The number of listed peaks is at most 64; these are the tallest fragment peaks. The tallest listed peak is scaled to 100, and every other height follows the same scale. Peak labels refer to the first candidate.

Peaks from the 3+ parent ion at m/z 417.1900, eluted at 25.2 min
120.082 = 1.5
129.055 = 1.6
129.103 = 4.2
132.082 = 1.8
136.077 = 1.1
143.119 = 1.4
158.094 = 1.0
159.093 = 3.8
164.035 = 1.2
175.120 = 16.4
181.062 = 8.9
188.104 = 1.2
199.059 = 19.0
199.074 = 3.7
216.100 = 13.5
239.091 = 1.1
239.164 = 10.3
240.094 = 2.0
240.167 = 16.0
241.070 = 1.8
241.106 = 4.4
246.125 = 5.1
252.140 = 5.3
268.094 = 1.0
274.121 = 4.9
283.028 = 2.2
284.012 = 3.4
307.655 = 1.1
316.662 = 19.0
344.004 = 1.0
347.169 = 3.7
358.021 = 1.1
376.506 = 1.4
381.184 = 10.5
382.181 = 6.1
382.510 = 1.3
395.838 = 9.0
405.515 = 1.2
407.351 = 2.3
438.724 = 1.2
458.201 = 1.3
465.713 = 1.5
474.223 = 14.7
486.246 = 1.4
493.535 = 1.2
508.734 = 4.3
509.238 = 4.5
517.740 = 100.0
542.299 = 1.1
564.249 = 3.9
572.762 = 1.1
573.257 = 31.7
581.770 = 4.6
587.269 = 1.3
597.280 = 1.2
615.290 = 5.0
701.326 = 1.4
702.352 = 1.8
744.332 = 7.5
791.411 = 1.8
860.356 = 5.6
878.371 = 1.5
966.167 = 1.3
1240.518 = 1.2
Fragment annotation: 175.120 is y1 +R | 347.169 is y3 +GD | 252.140 is y4(2+) +R | 316.662 is y5(2+) +E | 381.184 is y6(2+) +E | 474.223 is y7(2+) +W | 517.740 is y8(2+) +S | 581.770 is y9(2+) +Q | 216.100 is b2 +SQ | 158.094 is y1-17 | 486.246 is y4-17 | 615.290 is y5-17 | 307.655 is y5-18(2+) | 744.332 is y6-17 | 465.713 is y7-17(2+) | 508.734 is y8-18(2+) | 572.762 is y9-18(2+) | 573.257 is y9-17(2+) | 199.074 is b2-17 | 188.104 is a2 | 246.125 is int(SW-28) | 274.121 is int(SW) | 458.201 is int(ERGD) | 159.093 is immonium W | 509.238 is y8-18(2+) isotope
Putative IDs:
1. SQSWEERGDR (90%)
Modifications: none
Elemental formula: C50H76N18O20
Error: -0.1 ppm
Bond coverage: 8 of 9
Source protein: GRB10-interacting GYF protein 2 (GIGYF2, Q6Y7W6)
Protein positions: 158-167
Order not fixed by the main ion series: G8-D9

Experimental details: The specimen is from Homo sapiens. The proteins underwent trypsin digestion. These are HCD spectra.